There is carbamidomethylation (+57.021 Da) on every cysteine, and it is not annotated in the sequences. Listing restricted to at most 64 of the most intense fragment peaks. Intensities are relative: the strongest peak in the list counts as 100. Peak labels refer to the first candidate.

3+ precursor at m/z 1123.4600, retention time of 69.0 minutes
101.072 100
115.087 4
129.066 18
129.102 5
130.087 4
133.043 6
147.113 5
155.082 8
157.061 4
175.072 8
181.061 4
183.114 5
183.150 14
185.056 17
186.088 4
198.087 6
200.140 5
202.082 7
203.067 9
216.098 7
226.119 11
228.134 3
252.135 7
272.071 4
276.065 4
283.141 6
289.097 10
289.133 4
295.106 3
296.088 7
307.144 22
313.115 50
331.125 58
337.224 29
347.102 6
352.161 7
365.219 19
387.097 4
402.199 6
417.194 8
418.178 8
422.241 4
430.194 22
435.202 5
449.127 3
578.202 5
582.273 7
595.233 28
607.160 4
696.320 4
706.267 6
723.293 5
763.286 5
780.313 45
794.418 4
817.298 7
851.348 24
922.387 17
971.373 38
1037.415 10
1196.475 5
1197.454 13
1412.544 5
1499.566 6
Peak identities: {"147.113": "y1", "307.144": "y2", "435.202": "y3", "595.233": "y4", "723.293": "y5", "780.313": "y6", "851.348": "y7", "922.387": "y8", "1037.415": "y9", "1197.454": "y10", "1412.544": "y12", "1499.566": "y13", "203.067": "b2", "331.125": "b3", "430.194": "b4", "129.102": "y1-18", "130.087": "y1-17", "289.133": "y2-18", "417.194": "y3-18", "418.178": "y3-17", "578.202": "y4-17", "706.267": "y5-17", "763.286": "y6-17", "185.056": "b2-18", "313.115": "b3-18", "175.072": "a2", "402.199": "a4", "129.066": "int(AG)", "155.082": "int(PG)", "186.088": "int(QG)", "198.087": "int(SQ-18)", "200.140": "int(QV-28)", "216.098": "int(SQ)", "226.119": "int(PQ)", "228.134": "int(QV)", "252.135": "int(PGP)", "276.065": "int(CD)", "283.141": "int(PQG)", "289.097": "int(QC)", "347.102": "int(CDA)", "365.219": "int(PGPI)", "422.241": "int(PGPIG)", "449.127": "int(CQC)", "582.273": "int(PGPIGC)", "101.072": "immonium Q", "133.043": "immonium C(cam)"}
Peptide: DSQVPGPIGCNCDPQGSVSSQCDAAGQCQCK isolated at M+1 - 0.85
Modified residues: only the fixed ones; Chemical formula: C129H207N43O53S5; Calculated mass: 3366.3428 Da; Explained intensity: 80%; Cleavages seen: 15 of 30; Species: Homo sapiens; Observed mass: 3367.358 Da (M+1 peak); Residues the ladder does not order: D1-S2, P5-V18, S20-Q21

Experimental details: The sample was taken from Homo sapiens. Sample conditions: strain: HUVEC (primary human umbilical vein endothelial cells); material: endothelial cells; treatment: interleukin 1-beta; extract: nuclear protein fraction; method: label-free DDA, Q Exactive. Proteins were cut into peptides with trypsin. Precursors were fragmented using HCD.